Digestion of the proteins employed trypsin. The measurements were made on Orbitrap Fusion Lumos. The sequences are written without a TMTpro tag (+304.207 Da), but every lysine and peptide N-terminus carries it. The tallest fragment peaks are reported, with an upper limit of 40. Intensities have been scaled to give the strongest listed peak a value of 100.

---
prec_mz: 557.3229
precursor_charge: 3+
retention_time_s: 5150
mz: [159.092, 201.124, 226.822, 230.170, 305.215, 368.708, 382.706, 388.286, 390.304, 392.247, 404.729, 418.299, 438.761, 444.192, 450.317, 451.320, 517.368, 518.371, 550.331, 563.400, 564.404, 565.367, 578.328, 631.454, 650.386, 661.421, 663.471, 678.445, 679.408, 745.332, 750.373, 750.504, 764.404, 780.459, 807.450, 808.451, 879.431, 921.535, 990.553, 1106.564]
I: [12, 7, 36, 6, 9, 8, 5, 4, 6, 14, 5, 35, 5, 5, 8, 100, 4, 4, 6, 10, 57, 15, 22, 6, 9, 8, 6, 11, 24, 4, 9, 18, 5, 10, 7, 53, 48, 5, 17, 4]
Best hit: SWWDLNIK
Certainty: almost certain
Formula: C67[13C]14H122N14[15N]4O19 | Calculated monoisotopic mass: 1668.9485 Da | Precursor mass error: -1.0 ppm | Explained intensity: 47% | Backbone bonds with an ion: 7 of 7 | Residues the ladder does not order: none
Labelled peaks:
ion	m/z
imm. W	159.092
whole tag	305.215
b1	392.247
y1	451.320
a2	550.331
y2	564.404
b2	578.328
y3-NH3	661.421
y3	678.445
b3	764.404
b4	879.431
b6	1106.564